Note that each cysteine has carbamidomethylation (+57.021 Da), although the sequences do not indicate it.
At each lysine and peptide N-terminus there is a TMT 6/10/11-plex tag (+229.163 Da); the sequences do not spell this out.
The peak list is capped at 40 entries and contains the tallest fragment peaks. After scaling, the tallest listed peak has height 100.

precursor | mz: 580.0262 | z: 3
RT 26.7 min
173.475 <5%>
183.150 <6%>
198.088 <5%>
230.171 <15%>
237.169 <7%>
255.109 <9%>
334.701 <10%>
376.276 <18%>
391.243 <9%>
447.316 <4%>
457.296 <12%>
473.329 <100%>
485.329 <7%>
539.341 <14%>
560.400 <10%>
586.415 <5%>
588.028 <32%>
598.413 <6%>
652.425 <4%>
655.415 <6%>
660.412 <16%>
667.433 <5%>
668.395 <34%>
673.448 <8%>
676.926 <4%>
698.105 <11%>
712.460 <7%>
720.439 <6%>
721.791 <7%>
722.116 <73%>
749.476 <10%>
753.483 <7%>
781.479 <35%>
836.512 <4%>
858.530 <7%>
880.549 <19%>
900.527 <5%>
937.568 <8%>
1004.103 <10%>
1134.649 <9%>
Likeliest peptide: LNPNIVGQSIPK (confident, 99%)
PTMs: only the fixed ones; Monoisotopic mass: 1737.0554 Da; Mass error: +0.8 ppm; Matched intensity: 50%; Backbone bonds with an ion: 9 of 11; Order taken from the database: L1-N2, P3-N4
Matched peaks: y2 = 473.329; b5 = 781.479; b4 = 668.395; b6 = 880.549; y1 = 376.276; cleaved tag = 230.171; b2 = 457.296; b9-H2O = 1134.649; y4 = 673.448; b7 = 937.568; a5 = 753.483; y6 = 858.530; y2 2+ = 237.169; y3 = 586.415

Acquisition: Sample origin: Chlamydomonas reinhardtii. Conditions of this sample: material: extracellular vesicles from culture medium. Proteolytic enzyme: trypsin. Mass spectrometer: Orbitrap Fusion. Fragmentation method: HCD.